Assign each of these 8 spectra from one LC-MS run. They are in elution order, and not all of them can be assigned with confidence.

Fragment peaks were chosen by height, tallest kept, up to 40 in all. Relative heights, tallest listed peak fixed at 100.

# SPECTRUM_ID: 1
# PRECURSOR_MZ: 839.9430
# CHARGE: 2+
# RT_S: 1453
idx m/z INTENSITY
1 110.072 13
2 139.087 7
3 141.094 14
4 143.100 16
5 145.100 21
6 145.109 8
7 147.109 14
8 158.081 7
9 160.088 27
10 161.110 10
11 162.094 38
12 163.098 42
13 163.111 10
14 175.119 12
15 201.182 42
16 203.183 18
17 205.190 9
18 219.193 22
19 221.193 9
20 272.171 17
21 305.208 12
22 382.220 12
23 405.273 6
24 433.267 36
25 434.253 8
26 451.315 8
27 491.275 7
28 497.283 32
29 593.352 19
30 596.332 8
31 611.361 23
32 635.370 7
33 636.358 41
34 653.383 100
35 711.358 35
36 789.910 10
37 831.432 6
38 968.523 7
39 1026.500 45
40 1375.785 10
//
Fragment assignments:
y1 +R	175.119
y2 +P	272.171
y5 +PQR	653.383
y8 +ISD	968.523
b1 +[iTRAQ8plex]-Q	433.267
b2 +Y	596.332
b3 +D	711.358
b6 +ISD	1026.500
y5-NH3	636.358
a1	405.273
parent-NH3 2+	831.432
internal PQR	382.220
Interpretation: [iTRAQ8plex]-QYDISDPQRPR - high, 99%
Monoisotopic mass: 1677.8741 Da

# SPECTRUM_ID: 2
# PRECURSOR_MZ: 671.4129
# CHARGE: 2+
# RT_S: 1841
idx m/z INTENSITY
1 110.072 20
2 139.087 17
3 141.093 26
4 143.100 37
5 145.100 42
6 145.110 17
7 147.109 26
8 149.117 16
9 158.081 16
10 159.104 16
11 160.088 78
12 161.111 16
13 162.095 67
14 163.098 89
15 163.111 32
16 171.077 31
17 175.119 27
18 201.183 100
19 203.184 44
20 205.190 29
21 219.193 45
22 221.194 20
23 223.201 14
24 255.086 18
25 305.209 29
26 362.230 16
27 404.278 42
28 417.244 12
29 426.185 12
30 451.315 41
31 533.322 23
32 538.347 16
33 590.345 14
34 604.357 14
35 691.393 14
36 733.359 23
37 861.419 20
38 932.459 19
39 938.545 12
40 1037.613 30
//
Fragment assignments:
y1 +K[iTRAQ8plex]	451.315
y2 +S	538.347
y6	938.545
b1 +[iTRAQ8plex]-V	404.278
b2 +E	533.322
b3 +A	604.357
b4 +S	691.393
cleaved tag	305.209
Interpretation: [iTRAQ8plex]-VEASISK[iTRAQ8plex] - fairly high, 90%
Monoisotopic mass: 1340.8125 Da

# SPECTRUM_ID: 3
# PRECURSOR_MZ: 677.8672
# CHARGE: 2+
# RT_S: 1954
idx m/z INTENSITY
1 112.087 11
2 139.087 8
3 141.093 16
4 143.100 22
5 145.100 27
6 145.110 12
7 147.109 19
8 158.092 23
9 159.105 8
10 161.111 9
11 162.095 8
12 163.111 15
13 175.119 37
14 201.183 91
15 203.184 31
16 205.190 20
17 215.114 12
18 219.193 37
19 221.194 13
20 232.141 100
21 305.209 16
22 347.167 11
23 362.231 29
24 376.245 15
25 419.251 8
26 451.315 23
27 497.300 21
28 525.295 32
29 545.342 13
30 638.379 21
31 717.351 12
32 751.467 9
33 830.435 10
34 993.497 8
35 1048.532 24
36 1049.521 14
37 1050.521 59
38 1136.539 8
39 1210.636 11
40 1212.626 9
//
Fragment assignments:
y1 +R	175.119
y2 +G	232.141
y3 +D	347.167
y6 +LQE	717.351
y7 +I	830.435
y8 +Y	993.497
b1 +[iTRAQ8plex]-G	362.231
b2 +Y	525.295
b3 +I	638.379
b4 +L	751.467
y1-NH3	158.092
y2-NH3	215.114
a2	497.300
Imm-R-NH3	112.087
Interpretation: [iTRAQ8plex]-GYILQEDGR - high, 99%
Monoisotopic mass: 1353.7195 Da

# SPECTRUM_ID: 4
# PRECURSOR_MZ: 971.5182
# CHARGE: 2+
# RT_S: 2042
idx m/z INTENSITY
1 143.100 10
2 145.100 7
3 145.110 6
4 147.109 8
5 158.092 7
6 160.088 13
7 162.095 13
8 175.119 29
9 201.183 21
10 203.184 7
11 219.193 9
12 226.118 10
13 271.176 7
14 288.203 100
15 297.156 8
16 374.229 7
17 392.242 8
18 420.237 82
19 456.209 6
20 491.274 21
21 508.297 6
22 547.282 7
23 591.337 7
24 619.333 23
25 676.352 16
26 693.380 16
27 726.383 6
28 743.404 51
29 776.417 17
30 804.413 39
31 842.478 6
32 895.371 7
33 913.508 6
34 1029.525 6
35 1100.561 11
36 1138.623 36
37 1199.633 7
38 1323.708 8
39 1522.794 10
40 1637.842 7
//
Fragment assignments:
y1 +R	175.119
y2 +L	288.203
y5 +SGD	547.282
y7 +PV	743.404
y8 +V	842.478
y9 +A	913.508
y11 +PQ	1138.623
y13 +GQ	1323.708
y14 2+ +Q	726.383
y15 +A	1522.794
b1 +[iTRAQ8plex]-D	420.237
b2 +A	491.274
b3 +Q	619.333
b4 +G	676.352
b5 +Q	804.413
b7 +PQ	1029.525
b8 +A	1100.561
b9 +V	1199.633
y1-NH3	158.092
y2-NH3	271.176
a1	392.242
a3	591.337
a5	776.417
internal QP	226.118
internal PQA	297.156
internal PVSGD	456.209
Interpretation: [iTRAQ8plex]-DAQGQPQAVPVSGDLR - high, 99%
Monoisotopic mass: 1941.0223 Da

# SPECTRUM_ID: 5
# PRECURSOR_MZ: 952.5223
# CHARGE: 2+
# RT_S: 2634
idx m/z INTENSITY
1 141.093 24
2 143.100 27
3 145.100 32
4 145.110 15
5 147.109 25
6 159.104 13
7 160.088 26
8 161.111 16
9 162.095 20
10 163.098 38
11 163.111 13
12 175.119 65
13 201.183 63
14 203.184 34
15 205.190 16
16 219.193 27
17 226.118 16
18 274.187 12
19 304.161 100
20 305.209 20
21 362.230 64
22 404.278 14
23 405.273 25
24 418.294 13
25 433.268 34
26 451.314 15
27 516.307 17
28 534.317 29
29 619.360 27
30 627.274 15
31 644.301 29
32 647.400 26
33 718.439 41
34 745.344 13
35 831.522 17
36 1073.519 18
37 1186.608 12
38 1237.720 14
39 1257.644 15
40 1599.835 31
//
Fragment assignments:
y1 +R	175.119
y2 +E	304.161
y5 +PQD	644.301
y6 +T	745.344
y9 +TQV	1073.519
y10 +L	1186.608
y11 +A	1257.644
b1 +[iTRAQ8plex]-G	362.230
b2 +A	433.268
b3 +T	534.317
b4 +L	647.400
b5 +A	718.439
b6 +L	831.522
y5-NH3	627.274
b3-H2O	516.307
a2	405.273
internal PQ	226.118
Interpretation: [iTRAQ8plex]-GATLALTQVTPQDER - high, 99%
Monoisotopic mass: 1903.0318 Da

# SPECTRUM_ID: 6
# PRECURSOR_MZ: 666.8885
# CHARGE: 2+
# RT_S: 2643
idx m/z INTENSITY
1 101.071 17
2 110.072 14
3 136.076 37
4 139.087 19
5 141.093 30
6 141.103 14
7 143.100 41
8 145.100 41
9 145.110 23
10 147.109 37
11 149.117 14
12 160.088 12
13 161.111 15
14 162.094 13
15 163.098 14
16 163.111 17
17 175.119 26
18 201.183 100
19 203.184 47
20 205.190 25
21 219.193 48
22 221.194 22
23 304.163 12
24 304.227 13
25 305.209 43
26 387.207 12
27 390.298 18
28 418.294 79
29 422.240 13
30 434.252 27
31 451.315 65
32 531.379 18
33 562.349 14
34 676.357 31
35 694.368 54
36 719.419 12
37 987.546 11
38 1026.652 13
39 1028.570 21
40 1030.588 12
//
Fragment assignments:
y1 +R	175.119
b1 +[iTRAQ8plex]-E	434.252
b6	1030.588
Imm-Q	101.071
Interpretation: [iTRAQ8plex]-EQRQALQR - low, 40%; or [iTRAQ8plex]-EALGLEQLR - very low, 20%
The evidence is split between these peptides.

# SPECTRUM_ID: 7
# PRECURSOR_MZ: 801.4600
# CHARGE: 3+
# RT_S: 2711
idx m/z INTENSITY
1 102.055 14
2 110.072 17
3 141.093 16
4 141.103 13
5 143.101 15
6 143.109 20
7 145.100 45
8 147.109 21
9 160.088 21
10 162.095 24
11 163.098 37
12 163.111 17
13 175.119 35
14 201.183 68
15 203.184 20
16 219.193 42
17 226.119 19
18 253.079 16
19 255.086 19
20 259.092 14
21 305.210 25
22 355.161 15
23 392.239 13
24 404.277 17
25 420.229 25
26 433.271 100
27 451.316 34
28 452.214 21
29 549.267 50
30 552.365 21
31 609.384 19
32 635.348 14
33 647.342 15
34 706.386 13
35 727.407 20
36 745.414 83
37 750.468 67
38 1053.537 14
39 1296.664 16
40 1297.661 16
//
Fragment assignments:
y1 +K[iTRAQ8plex]	451.316
y2 +T	552.365
y4 +PT	750.468
b1 +[iTRAQ8plex]-Q	433.271
b4 +PSQ	745.414
b4-H2O	727.407
internal PQE	355.161
internal PPQE	452.214
internal PPPQE	549.267
Imm-E	102.055
cleaved tag	305.210
Interpretation: [iTRAQ8plex]-QPSQPPPQEIFVPTTK[iTRAQ8plex] - fairly high, 90%
Monoisotopic mass: 2401.3467 Da

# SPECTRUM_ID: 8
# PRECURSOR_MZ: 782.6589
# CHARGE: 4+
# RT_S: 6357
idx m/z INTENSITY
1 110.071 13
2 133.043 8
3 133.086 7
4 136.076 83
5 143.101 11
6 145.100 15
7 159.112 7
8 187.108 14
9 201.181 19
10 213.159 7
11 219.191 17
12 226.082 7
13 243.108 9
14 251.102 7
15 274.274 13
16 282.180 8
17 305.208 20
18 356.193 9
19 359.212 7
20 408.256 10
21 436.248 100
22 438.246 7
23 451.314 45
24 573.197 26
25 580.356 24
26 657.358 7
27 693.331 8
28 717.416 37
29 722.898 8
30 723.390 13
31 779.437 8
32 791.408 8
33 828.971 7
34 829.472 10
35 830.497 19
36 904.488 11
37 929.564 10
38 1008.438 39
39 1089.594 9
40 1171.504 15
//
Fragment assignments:
y1 +K[iTRAQ8plex]	451.314
y2 +E	580.356
y3 +H	717.416
y3 2+	359.212
y4 +L	830.497
y5 +V	929.564
y6 +C[Carbamidomethyl]	1089.594
y9 2+ +NQL	722.898
y10 2+ +L	779.437
y11 2+ +V	828.971
b1 +[iTRAQ8plex]-M	436.248
b3 +PC[Carbamidomethyl]	693.331
b6 +AED	1008.438
b7 +Y	1171.504
y8-NH3 2+	657.358
a1	408.256
internal SV-CO	159.112
internal SV	187.108
internal VL	213.159
internal NQ	243.108
internal LNQ	356.193
internal PC[Carbamidomethyl]AED	573.197
Imm-H	110.071
Imm-C(cam)	133.043
Imm-Y	136.076
cleaved tag	305.208
y11 2+ isotope	829.472
Interpretation: [iTRAQ8plex]-MPC[Carbamidomethyl]AEDYLSVVLNQLC[Carbamidomethyl]VLHEK[iTRAQ8plex] via the M+1 peak - fairly high, 90%
Monoisotopic mass: 3125.6173 Da

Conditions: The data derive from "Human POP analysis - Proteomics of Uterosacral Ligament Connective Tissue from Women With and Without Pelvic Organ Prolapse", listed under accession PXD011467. Organism(s): Homo sapiens. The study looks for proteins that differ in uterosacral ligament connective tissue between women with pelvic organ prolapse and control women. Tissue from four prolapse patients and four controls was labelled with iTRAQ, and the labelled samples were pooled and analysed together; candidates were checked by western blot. Enzyme used for proteolysis: trypsin. Note that the instrument was Q Exactive.